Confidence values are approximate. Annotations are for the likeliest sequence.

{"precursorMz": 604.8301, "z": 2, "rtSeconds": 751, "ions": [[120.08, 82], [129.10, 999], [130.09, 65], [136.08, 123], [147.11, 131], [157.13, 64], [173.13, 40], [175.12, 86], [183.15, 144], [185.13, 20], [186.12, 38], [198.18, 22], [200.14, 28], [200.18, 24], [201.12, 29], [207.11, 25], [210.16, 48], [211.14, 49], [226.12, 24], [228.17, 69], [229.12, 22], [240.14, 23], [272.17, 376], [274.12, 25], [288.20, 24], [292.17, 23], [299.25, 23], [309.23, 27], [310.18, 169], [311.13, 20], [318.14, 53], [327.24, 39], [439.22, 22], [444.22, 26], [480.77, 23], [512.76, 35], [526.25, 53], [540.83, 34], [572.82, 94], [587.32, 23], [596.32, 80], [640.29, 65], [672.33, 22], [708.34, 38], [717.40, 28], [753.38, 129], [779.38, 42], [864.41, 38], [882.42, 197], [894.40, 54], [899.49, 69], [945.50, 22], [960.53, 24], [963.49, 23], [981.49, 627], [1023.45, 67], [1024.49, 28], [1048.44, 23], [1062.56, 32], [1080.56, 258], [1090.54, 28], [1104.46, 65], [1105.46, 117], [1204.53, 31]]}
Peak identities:
m/z 129.10: y1-H2O
m/z 130.09: y1-NH3
m/z 136.08: immonium Y
m/z 147.11: y1
m/z 200.18: a2
m/z 201.12: internal VE-CO
m/z 210.16: b2-H2O
m/z 211.14: b2-NH3
m/z 228.17: b2
m/z 229.12: internal VE
m/z 292.17: y2-H2O
m/z 299.25: a3
m/z 309.23: b3-H2O
m/z 310.18: y2
m/z 327.24: b3
m/z 439.22: y3
m/z 526.25: y4
m/z 596.32: parent-NH3^2
m/z 640.29: y5
m/z 753.38: y6
m/z 864.41: y7-H2O
m/z 882.42: y7
m/z 899.49: b8
m/z 981.49: y8
m/z 1080.56: y9
Possible identities:
1. KVVELNSEYK: confident, 99%
Modified residues: none
Chemical formula: C54H89N13O18
Mass error: +0.7 ppm
Bonds covered: 9 of 9

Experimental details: Peptides were produced with trypsin as the protease. Precursors were fragmented using HCD.